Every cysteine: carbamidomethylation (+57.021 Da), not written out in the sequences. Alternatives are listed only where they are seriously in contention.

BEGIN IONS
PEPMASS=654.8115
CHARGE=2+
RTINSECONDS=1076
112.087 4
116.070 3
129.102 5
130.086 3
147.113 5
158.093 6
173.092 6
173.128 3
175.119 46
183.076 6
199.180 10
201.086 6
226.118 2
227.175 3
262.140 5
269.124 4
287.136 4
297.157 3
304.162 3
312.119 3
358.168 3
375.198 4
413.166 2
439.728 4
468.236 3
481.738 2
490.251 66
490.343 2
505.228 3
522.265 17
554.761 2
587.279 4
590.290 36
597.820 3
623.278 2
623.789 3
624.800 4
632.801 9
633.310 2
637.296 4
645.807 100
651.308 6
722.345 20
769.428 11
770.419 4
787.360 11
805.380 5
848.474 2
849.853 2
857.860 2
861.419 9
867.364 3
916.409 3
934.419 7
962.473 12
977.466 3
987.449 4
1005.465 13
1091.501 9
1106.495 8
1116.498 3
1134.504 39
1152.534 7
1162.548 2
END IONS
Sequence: EAETRAEFAER, probability 99%
Modified residues: none | Elemental formula: C54H85N17O21 | Monoisotopic mass: 1307.6106 Da | Error: -1.6 ppm | Matched intensity: 78% | Bonds covered: 10 of 10 | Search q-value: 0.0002 | Precursor neutral mass: 1307.608 Da
Fragment matches: 645.807 is precursor-H2O++ | 490.251 is y8++ | 175.119 is y1 | 1134.504 is b10 | 590.290 is y10++ | 722.345 is y6 | 522.265 is y4 | 1005.465 is b9 | 962.473 is y8-NH3 | 787.360 is b7 | 1091.501 is y9-NH3 | 861.419 is y7-NH3 | 934.419 is b8 | 201.086 is b2 | 173.092 is a2 | 651.308 is y5 | 158.093 is y1-NH3 | 183.076 is b2-H2O | 375.198 is y3 | 987.449 is b9-H2O | 112.087 is Imm-R-NH3 | 587.279 is b5 | 439.728 is y7++ | 287.136 is y2-NH3 | 358.168 is y3-NH3 | 916.409 is b8-H2O | 312.119 is b3-H2O | 304.162 is y2 | 1116.498 is b10-H2O | 977.466 is a9 | 1162.548 is y10-NH3 | 481.738 is y8-NH3++ | 413.166 is b4-H2O

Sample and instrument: The study's record names Homo sapiens and Mus musculus. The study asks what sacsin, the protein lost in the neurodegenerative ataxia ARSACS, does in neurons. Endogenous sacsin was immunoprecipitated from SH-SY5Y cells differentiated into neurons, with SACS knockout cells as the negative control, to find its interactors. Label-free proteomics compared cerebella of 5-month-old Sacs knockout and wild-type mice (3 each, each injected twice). Recorded for this sample: strain: C57BL/6; material: cerebellum; genotype: wild type; extract: whole tissue lysate (8 M urea); method: Orbitrap Exploris 480. The proteins underwent trypsin digestion. Peptide fragmentation: HCD.